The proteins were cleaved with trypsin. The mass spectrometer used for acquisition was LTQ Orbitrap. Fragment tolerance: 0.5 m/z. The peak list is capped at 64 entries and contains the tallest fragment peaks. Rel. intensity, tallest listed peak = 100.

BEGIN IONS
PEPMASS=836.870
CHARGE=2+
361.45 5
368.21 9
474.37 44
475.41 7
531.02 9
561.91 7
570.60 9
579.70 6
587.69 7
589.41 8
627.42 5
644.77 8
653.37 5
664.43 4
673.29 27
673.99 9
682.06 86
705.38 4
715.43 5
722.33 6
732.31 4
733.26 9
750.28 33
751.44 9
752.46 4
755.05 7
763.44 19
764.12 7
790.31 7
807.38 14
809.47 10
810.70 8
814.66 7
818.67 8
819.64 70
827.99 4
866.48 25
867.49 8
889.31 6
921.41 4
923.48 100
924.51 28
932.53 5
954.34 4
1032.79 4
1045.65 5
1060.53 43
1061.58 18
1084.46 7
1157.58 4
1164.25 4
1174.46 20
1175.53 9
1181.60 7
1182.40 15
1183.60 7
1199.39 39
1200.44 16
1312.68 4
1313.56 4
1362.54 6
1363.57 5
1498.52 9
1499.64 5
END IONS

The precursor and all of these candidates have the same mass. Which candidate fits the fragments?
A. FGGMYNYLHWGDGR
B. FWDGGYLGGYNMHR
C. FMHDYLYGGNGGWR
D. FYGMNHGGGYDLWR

FYGMNHGGGYDLWR, choice D. Count the b and y ions that match: 3 for A, 4 for B, 11 for C and 23 for D.

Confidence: 0.99
Peak annotations: 474.37 (y3), 589.41 (y4), 752.46 (y5), 809.47 (y6), 866.48 (y7), 923.48 (y8), 1060.53 (y9), 531.02 (y9 2+), 1174.46 (y10), 653.37 (y11 2+), 1362.54 (y12), 682.06 (y12 2+), 763.44 (y13 2+), 368.21 (b3), 750.28 (b6), 807.38 (b7), 921.41 (b9), 1084.46 (b10), 1199.39 (b11), 1312.68 (b12), 1498.52 (b13), 1157.58 (y10-NH3), 732.31 (b6-H2O), 733.26 (b6-NH3), 790.31 (b7-NH3), 1181.60 (b11-H2O), 1182.40 (b11-NH3), 722.33 (a6), 827.99 (p-H2O 2+), 475.41 (y3 13C), 751.44 (b6 13C), 867.49 (y7 13C), 924.51 (y8 13C), 1061.58 (y9 13C), 1175.53 (y10 13C), 1183.60 (b11-NH3 13C), 1200.44 (b11 13C), 1313.56 (b12 13C), 1363.57 (y12 13C), 1499.64 (b13 13C)